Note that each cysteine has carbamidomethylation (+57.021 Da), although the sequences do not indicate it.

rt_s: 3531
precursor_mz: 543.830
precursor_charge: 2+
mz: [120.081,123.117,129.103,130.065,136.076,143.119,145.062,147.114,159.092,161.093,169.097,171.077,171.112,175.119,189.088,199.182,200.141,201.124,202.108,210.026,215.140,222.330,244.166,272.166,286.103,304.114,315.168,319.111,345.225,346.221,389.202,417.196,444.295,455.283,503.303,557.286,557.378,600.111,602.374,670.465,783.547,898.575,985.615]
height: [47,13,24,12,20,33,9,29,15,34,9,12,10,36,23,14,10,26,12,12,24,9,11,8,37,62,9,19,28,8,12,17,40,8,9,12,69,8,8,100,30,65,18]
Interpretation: TSDIILVGLR
Probability correct: 99%
Molecular formula: C48H87N13O15
Monoisotopic mass: 1085.6445 Da
Bond coverage: 8 of 9
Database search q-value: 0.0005
Precursor neutral mass: 1085.645 Da
Order not shown by the fragments: G8-L9
Peak assignments: internal GL-CO at 143.119, a2 at 161.093, b2-H2O at 171.077, internal GL at 171.112, y1 at 175.119, b2 at 189.088, b3-H2O at 286.103, b3 at 304.114, y3 at 345.225, a4 at 389.202, b4 at 417.196, y4 at 444.295, y5 at 557.378, y6 at 670.465, y7 at 783.547, y8 at 898.575, y9 at 985.615

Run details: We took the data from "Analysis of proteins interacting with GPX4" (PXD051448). The material is from Homo sapiens. Sample details: strain: A375; material: cell lysate; genotype: empty vector; extract: anti-Flag immunoprecipitation. Enzyme used for proteolysis: trypsin. MS2 spectra: HCD, acquired on LTQ Orbitrap.